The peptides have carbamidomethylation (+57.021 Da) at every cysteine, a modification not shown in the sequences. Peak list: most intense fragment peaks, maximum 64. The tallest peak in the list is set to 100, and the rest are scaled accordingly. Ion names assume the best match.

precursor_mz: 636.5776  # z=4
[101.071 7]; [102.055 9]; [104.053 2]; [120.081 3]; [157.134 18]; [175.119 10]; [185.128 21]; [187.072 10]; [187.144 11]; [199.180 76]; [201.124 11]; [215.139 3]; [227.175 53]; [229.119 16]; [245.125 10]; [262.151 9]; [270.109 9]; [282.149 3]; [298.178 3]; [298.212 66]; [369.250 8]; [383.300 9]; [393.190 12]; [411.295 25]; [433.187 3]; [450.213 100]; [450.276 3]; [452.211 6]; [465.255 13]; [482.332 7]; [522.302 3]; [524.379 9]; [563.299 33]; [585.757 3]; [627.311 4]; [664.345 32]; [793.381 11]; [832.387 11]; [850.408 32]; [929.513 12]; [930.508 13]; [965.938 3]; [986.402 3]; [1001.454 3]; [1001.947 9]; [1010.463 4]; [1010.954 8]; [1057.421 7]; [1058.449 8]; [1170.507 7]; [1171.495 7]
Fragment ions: 175.119 y1 | 262.151 y2 | 393.190 y3 | 450.213 y4 | 563.299 y5 | 282.149 y5++ | 664.345 y6 | 793.381 y7 | 850.408 y8 | 1010.463 y19++ | 227.175 b2 | 298.212 b3 | 411.295 b4 | 524.379 b5 | 245.125 y2-NH3 | 433.187 y4-NH3 | 965.938 y18-H2O++ | 1001.454 y19-H2O++ | 1001.947 y19-NH3++ | 199.180 a2 | 383.300 a4 | 157.134 int. IA-CO | 185.128 int. IA | 187.072 int. GE | 187.144 int. TL-CO | 215.139 int. TL | 369.250 int. ALLA | 101.071 imm. Q | 102.055 imm. E | 104.053 imm. M | 120.081 imm. F
Peptide: LIALLANGEFHSGEQLGETLGMSR
Confidence: high, 99%
Modified residues: none | Chemical formula: C110H179N31O36S | Monoisotopic mass: 2542.2850 Da | Error: -1.4 ppm | Cleavages seen: 12 of 23 | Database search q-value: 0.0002 | Organism: Escherichia coli | Order not shown by the fragments: A6-L16

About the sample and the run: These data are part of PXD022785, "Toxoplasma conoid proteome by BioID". Organism(s): Toxoplasma gondii RH. The study sought to identify conoid-associated proteins in Toxoplasma gondii tachyzoites by proximity biotinylation (BioID). Three apical bait proteins (SAS6L, RNG2, MORN3) were fused to the biotin ligase BirA*, and streptavidin-enriched proteins were compared with those from the untagged parental line by label-free spectral counting. About 2 billion tachyzoites given 150 µM biotin for 24 h, lysed in RIPA, streptavidin magnetic bead enrichment, on-bead trypsin digestion, C18 desalting; nano-UPLC C18 30-min gradient, Q Exactive DDA top-20 HCD, positive mode. The protease used was trypsin. The spectra were recorded on Q Exactive.